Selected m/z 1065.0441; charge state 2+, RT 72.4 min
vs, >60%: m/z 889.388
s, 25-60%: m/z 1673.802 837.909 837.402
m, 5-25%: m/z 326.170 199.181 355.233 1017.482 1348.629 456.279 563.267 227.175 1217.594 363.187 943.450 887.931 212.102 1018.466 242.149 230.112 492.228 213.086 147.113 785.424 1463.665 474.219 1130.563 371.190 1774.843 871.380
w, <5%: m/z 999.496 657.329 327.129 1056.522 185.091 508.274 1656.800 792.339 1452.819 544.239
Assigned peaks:
y1+ +K: 147.11
y3+ +SE: 363.19
y4+ +E: 492.23
y5+ +A: 563.27
y7+ +ND: 792.34
y8+ +P: 889.39
y9+ +K: 1017.48
y10+ +L: 1130.56
y11+ +S: 1217.59
y12+ +M: 1348.63
y13+ +D: 1463.67
y15+ +PI: 1673.80
y15++: 837.40
y16+ +T: 1774.84
y16++: 887.93
b2+ +LL: 227.18
b3+ +Q: 355.23
b4+ +T: 456.28
y4-H2O+: 474.22
y8-H2O+: 871.38
y17-NH3++: 943.45
y18-H2O++: 999.50
a2+: 199.18
parent-NH3++: 1056.52
int PN: 212.10
int QT: 230.11
int LQ: 242.15
int PID: 326.17
int PND: 327.13
int PIDMS: 544.24
int PIDMSL: 657.33
y15++ M+1: 837.91
Shortlist: {"LLQTPIDMSLKPNDAESEK": "firm"}
Modified residues: none | Molecular formula: C91H153N23O33S | Monoisotopic mass: 2128.0722 Da | Mass error: +0.7 ppm | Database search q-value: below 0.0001 | Measured neutral mass: 2128.074 Da

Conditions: The sample was prepared from Saccharomyces cerevisiae. Recorded for this sample: strain: S288c (ATCC 204508); material: tryptic digest of whole cells with spiked-in protein digests; spike-in mixture: sample 1. Cleavage enzyme: trypsin. Fragmentation by HCD; spectra measured on Q Exactive.